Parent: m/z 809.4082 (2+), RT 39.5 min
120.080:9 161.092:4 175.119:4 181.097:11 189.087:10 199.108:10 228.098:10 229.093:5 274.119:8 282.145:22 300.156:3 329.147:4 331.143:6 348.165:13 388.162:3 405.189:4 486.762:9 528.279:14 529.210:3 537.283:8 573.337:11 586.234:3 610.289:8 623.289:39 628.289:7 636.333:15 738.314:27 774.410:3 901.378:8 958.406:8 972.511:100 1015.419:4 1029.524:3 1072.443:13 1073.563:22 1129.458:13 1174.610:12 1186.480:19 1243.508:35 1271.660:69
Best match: TSGTPTTPTSNPTSLR - 0.99
Modified residues: none
Precursor mass error: +0.8 ppm
Explained intensity: 60%
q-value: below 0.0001
Peak annotations: 161.092 a2, 175.119 y1, 181.097 internal TP-H2O, 189.087 b2, 199.108 internal TP, 228.098 b3-H2O, 282.145 internal TPT-H2O, 300.156 internal TPT, 329.147 b4-H2O, 486.762 y9++, 528.279 y10-H2O++, 537.283 y10++, 573.337 y5, 628.289 b7-H2O, 636.333 y12++, 774.410 y7, 972.511 y9, 1073.563 y10, 1174.610 y11, 1271.660 y12

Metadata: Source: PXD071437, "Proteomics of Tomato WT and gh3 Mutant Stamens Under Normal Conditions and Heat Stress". organism=Solanum lycopersicum. Conditions of this sample: strain: Micro-Tom; material: stamens from 10 mm floral buds. Protein cleavage by trypsin. Note that the instrument was Q Exactive.